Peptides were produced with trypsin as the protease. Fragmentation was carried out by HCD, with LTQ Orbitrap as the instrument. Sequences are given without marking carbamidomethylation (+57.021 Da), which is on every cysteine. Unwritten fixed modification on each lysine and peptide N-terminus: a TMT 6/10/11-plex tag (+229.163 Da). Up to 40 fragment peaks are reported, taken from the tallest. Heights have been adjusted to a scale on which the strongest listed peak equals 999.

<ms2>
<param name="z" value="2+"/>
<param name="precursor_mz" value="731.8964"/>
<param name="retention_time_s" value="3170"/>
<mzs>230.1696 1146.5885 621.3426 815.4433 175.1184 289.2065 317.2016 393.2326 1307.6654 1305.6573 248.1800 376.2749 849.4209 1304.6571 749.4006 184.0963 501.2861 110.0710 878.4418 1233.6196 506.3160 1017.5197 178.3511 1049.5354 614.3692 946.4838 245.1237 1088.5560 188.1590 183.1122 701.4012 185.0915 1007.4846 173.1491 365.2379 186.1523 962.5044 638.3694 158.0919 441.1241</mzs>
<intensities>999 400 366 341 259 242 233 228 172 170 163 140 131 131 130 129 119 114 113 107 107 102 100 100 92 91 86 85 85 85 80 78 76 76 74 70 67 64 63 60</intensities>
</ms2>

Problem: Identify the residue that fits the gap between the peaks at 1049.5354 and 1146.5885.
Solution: The observed gap, 97.0531, agrees with the residue mass of proline (P), 97.0528.

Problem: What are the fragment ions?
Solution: 175.1184 is y1 +R, 849.4209 is y8, 962.5044 is y9 +I, 1049.5354 is y10 +S, 1146.5885 is y11 +P, 317.2016 is b1 +S, 501.2861 is b3 +PS, 614.3692 is b4 +I, 701.4012 is b5 +S, 815.4433 is b6 +N, 946.4838 is b7 +M, 1017.5197 is b8 +A, 1088.5560 is b9 +A, 158.0919 is y1-17, 245.1237 is y2-17, 289.2065 is a1, 230.1696 is intact tag

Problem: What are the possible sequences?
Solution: SPSISNMAALSR (firm)

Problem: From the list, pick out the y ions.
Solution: y1, y8, y9, y10 and y11.

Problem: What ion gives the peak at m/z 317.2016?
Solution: The annotation at m/z 317.2016 is b1, which stands for the first residue (S), charge 1+.

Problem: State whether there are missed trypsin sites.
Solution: It has none.